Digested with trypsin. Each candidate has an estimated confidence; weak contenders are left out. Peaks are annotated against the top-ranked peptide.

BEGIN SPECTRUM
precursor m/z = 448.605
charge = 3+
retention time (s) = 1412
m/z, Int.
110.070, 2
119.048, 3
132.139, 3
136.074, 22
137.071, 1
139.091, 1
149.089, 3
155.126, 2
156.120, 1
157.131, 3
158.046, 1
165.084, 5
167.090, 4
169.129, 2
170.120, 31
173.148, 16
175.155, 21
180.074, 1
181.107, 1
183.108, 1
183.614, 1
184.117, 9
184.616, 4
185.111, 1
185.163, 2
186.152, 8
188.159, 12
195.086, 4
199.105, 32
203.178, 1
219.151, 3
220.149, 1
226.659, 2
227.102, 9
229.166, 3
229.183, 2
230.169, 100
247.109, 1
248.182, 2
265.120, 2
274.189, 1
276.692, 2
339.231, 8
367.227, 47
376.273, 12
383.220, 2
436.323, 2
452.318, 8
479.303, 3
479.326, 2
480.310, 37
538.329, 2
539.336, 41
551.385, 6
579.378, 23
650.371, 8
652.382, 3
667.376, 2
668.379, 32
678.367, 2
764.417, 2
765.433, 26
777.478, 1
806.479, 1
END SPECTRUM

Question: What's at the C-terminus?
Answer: Lysine (K).

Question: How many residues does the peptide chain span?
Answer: 7 residues in total.

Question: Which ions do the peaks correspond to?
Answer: y1 (376.27), y2 (539.34), y3 (668.38), y4 (765.43), y4^2+ (383.22), b1 (367.23), b1^2+ (184.12), b2 (480.31), b3 (579.38), y3-H2O (650.37), a1 (339.23), a2 (452.32), a3 (551.39), PE-CO internal (199.11), PE internal (227.10), H immonium (110.07), Y immonium (136.07), cleaved tag (230.17)

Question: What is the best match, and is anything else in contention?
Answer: [TMT6plex]-HLVPEYK[TMT6plex] - 98%